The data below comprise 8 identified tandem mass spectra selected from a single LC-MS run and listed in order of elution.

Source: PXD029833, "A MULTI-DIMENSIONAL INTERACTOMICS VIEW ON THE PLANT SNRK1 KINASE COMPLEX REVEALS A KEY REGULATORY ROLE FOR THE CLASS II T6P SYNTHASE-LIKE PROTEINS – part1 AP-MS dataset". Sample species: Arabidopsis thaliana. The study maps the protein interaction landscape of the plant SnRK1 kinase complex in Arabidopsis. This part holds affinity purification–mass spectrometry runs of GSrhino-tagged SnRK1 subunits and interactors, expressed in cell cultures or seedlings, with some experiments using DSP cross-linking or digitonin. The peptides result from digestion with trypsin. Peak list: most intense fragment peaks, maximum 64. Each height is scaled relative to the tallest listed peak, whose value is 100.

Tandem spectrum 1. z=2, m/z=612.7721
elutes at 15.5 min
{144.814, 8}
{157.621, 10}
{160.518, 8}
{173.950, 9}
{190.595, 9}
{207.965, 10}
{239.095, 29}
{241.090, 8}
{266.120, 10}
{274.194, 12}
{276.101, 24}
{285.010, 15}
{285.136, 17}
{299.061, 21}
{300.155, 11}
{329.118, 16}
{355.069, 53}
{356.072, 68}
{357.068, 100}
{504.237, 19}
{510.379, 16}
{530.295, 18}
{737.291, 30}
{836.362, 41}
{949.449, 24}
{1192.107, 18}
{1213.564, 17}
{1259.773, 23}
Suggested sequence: AGM(ox)LVDDESSGK (confidence 90%)
Explained intensity: 19%
Cleavages seen: 3 of 11
Ions assigned: y7 = 737.291 | y8 = 836.362 | y9 = 949.449 | b3 = 276.101

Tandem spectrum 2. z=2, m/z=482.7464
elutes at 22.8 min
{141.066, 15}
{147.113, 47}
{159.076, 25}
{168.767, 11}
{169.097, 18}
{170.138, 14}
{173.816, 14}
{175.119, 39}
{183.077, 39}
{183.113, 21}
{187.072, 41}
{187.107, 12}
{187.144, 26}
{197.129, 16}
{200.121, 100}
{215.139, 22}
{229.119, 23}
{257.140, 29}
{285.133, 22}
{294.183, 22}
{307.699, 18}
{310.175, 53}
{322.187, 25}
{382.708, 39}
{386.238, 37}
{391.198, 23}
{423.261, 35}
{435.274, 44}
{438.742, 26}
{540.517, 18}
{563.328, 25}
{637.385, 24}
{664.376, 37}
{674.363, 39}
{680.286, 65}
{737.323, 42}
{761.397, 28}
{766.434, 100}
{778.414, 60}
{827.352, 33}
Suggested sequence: GENTQLFR (confidence 99%)
Explained intensity: 24%
Cleavages seen: 6 of 7
Ions assigned: y1 = 175.119 | y2 = 322.187 | y3 = 435.274 | y4 = 563.328 | y5 = 664.376 | y6 = 778.414 | b2 = 187.072 | y6-NH3 = 761.397 | a2 = 159.076

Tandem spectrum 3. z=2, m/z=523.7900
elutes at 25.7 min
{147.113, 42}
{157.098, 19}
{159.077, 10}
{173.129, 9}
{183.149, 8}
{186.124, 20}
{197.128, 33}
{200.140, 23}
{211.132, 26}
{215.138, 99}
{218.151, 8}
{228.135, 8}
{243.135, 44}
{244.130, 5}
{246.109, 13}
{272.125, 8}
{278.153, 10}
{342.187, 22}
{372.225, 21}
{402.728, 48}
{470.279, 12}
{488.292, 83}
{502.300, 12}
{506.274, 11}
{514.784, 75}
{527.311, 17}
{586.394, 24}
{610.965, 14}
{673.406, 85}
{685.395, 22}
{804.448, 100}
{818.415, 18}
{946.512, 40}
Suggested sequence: ELMGKPLMK (confidence 98%)
Explained intensity: 65%
Cleavages seen: 5 of 8
Ions assigned: y1 = 147.113 | y2 = 278.153 | y4 = 488.292 | y6 = 673.406 | y7 = 804.448 | y7++ = 402.728 | b2 = 243.135 | y4-H2O = 470.279 | a2 = 215.138 | prec-H2O++ = 514.784 | internal GK = 186.124 | internal PLM = 342.187

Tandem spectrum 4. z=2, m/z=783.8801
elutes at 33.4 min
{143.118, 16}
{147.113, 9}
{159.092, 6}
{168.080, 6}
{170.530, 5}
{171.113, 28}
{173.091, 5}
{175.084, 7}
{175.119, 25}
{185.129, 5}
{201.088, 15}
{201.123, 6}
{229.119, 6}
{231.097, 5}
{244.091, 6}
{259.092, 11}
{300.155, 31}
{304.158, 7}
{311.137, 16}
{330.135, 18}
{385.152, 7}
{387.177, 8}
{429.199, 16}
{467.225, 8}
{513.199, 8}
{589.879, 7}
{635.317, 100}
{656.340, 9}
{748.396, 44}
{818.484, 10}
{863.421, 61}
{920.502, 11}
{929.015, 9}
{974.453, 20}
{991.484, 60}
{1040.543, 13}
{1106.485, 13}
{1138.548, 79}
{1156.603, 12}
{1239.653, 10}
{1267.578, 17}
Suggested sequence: VAEEFQDLPAYER (confidence 99%)
Explained intensity: 75%
Cleavages seen: 10 of 12
Ions assigned: y1 = 175.119 | y2 = 304.158 | y3 = 467.225 | y5 = 635.317 | y6 = 748.396 | y7 = 863.421 | y8 = 991.484 | y9 = 1138.548 | y10 = 1267.578 | b2 = 171.113 | b3 = 300.155 | b4 = 429.199 | y8-NH3 = 974.453 | a2 = 143.118 | internal AE-CO = 173.091 | internal AE = 201.088 | internal DL-CO = 201.123 | internal DL = 229.119 | internal EE-CO = 231.097 | internal QD = 244.091 | internal EE = 259.092

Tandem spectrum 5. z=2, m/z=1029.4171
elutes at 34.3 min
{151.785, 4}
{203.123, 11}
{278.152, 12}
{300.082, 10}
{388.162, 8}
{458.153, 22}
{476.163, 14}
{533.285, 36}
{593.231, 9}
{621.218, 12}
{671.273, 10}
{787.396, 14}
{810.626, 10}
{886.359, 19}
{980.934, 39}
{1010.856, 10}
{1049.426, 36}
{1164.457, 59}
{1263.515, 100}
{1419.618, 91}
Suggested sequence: DSDGTYGVVDYTNYDDMK (confidence 90%)
Explained intensity: 73%
Cleavages seen: 8 of 17
Ions assigned: y2 = 278.152 | y5 = 671.273 | y7 = 886.359 | y8 = 1049.426 | y9 = 1164.457 | y10 = 1263.515 | y12 = 1419.618 | b5 = 476.163 | b3-H2O = 300.082 | b5-H2O = 458.153 | b6-H2O = 621.218

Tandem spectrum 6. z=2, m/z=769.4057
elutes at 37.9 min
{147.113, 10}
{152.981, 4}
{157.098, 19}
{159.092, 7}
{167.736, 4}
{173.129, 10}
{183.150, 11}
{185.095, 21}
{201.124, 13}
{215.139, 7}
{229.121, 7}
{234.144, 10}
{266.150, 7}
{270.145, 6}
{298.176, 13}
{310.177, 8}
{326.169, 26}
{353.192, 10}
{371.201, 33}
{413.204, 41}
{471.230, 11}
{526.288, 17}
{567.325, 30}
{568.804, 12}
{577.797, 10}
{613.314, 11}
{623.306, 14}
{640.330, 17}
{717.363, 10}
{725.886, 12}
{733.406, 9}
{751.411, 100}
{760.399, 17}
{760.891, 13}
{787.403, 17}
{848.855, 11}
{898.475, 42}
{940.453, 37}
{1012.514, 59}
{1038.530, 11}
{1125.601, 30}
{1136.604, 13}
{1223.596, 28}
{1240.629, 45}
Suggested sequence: SPLDLNFPSPVHSK (confidence 99%)
Explained intensity: 79%
Cleavages seen: 11 of 13
Ions assigned: y1 = 147.113 | y2 = 234.144 | y3 = 371.201 | y5 = 567.325 | y7 = 751.411 | y8 = 898.475 | y9 = 1012.514 | y10 = 1125.601 | y11 = 1240.629 | y13++ = 725.886 | b2 = 185.095 | b3 = 298.176 | b4 = 413.204 | b5 = 526.288 | b6 = 640.330 | b7 = 787.403 | y3-H2O = 353.192 | y7-H2O = 733.406 | y11-NH3 = 1223.596 | y13-NH3++ = 717.363 | b6-NH3 = 623.306 | a2 = 157.098 | prec-H2O++ = 760.399 | prec-NH3++ = 760.891 | internal LD-CO = 201.124 | internal LD = 229.121 | internal PLD = 326.169

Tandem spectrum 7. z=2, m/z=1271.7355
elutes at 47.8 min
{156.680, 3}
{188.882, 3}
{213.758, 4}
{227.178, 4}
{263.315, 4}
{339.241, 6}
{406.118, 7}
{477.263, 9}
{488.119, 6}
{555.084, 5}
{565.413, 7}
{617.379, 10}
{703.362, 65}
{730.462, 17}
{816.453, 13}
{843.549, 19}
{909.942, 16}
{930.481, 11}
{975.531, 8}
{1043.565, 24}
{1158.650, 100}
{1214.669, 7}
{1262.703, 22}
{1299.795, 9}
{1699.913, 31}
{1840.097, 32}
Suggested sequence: ILPVGIHISQLQSILNLPETQTK (confidence 90%)
Explained intensity: 79%
Cleavages seen: 10 of 22
Ions assigned: y4 = 477.263 | y6 = 703.362 | y7 = 816.453 | y8 = 930.481 | y9 = 1043.565 | y15 = 1699.913 | y17++ = 975.531 | y21++ = 1158.650 | b2 = 227.178 | b7 = 730.462 | b8 = 843.549 | b12 = 1299.795 | b17 = 1840.097 | internal PVGIHI = 617.379

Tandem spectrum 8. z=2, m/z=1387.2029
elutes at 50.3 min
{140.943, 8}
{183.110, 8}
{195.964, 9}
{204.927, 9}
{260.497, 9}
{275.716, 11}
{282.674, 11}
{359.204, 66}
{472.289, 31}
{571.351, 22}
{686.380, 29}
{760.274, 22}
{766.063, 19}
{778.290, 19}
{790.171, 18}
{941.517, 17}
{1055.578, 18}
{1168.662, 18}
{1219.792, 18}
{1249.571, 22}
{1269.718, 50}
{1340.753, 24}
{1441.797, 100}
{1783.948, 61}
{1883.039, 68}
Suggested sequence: LSMESDDIVENVTATLNGVVDVLPSR (confidence 90%)
Explained intensity: 78%
Cleavages seen: 12 of 25
Ions assigned: y3 = 359.204 | y4 = 472.289 | y5 = 571.351 | y6 = 686.380 | y10 = 1055.578 | y11 = 1168.662 | y12 = 1269.718 | y13 = 1340.753 | y14 = 1441.797 | y17 = 1783.948 | y18 = 1883.039 | b7 = 778.290 | b2-H2O = 183.110 | b7-H2O = 760.274